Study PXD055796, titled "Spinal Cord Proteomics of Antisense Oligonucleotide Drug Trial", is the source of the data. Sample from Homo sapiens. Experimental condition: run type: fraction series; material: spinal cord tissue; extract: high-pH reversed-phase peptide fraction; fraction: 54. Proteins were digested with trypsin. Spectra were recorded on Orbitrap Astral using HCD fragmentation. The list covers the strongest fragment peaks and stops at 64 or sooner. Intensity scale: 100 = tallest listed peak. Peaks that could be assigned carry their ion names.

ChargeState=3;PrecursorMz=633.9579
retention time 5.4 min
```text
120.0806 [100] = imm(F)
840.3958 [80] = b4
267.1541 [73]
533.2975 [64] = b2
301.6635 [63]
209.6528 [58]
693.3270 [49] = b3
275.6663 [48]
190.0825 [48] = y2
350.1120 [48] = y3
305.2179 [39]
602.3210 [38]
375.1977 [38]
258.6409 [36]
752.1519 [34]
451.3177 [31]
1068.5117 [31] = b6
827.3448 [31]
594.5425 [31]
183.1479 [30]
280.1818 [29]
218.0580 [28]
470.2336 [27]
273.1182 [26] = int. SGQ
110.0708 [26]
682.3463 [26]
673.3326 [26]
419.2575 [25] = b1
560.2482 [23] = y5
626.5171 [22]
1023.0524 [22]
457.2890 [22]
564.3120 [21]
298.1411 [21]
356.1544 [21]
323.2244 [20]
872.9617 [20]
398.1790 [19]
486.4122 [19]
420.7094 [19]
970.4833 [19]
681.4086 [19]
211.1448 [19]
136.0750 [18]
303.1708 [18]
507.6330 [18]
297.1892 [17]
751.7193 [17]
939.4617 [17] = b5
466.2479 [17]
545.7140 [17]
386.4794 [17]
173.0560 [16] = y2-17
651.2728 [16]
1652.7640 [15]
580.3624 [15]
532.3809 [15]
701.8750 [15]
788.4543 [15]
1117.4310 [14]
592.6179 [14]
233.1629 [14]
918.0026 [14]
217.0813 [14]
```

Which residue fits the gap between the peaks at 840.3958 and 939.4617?
Subtraction gives 99.0659, which matches the residue mass of valine (V) (99.0684).

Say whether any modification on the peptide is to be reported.
Yes, this peptide carries a TMTpro tag on the N-terminus, carbamidomethylation on C3 and carbamidomethylation on C12.

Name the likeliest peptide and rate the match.
1. (+304.21)-NNC(+57.02)FVESGQPIC(+57.02)GN (99%)

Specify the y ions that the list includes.
y2, y3 and y5.

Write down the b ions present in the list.
b1, b2, b3, b4, b5 and b6.